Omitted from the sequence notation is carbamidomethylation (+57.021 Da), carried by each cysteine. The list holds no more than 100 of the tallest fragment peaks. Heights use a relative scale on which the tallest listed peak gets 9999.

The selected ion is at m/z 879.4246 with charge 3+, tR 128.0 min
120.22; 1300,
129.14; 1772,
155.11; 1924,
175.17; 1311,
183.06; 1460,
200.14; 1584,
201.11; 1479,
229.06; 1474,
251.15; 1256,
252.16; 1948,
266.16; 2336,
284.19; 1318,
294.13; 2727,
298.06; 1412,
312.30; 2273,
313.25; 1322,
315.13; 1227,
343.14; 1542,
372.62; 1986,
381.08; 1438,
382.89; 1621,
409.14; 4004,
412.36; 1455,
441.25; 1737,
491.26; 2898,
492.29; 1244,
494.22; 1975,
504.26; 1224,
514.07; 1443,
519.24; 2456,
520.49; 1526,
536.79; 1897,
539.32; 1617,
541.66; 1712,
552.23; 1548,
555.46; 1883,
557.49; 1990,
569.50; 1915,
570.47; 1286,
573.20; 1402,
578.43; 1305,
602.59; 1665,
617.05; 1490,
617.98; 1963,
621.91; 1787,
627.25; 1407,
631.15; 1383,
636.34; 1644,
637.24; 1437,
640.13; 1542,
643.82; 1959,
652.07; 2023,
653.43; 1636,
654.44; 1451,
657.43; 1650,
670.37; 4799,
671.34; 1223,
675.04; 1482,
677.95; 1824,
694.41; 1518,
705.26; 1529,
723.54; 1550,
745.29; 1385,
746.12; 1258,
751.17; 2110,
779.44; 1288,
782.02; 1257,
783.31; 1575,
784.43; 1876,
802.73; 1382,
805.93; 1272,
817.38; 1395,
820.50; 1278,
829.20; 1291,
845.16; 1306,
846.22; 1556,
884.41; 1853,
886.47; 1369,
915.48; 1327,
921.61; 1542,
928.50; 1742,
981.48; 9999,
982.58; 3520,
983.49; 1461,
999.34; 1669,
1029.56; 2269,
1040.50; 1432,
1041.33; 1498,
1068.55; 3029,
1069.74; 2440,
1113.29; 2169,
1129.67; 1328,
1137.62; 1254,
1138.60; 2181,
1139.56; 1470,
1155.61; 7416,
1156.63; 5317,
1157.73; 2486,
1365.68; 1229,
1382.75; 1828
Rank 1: QS[Phospho]LDLNFQEVNLSSPTLTQEHR [95%]
Elemental formula: C109H175N32O42P
Precursor error: +9.1 ppm
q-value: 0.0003
Protein match: Serine/threonine-protein kinase AKL1 (AKL1, P38080)
Protein positions: 959-980
Species: Saccharomyces cerevisiae
Neutral mass: 2635.252 Da
Peaks accounted for: 981.48: y8; 1155.61: y10; 1156.63: y10 isotope; 670.37: y5; 409.14: b3; 982.58: y8 isotope; 1068.55: y9; 1069.74: y9 isotope; 312.30: y2; 1138.60: y10-NH3; 884.41: y7; 1382.75: y12; 928.50: b8-H3PO4; 441.25: y3; 539.32: b5-H3PO4; 783.31: y6; 552.23: y4-NH3; 1139.56: y10-NH3 isotope; 175.17: y1; 578.43: y10²⁺ or b9²⁺; 120.22: Imm-F; 779.44: b14-H3PO4²⁺; 805.93: y14²⁺; 1137.62: y10-H2O; 671.34: y5 isotope

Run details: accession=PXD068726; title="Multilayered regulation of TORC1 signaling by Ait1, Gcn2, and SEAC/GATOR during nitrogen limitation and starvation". The sample derives from Saccharomyces cerevisiae. Digestion of the proteins employed trypsin. Analysis was carried out on Orbitrap Fusion Lumos. Fragments were measured at unit resolution, so match them within 0.5 m/z.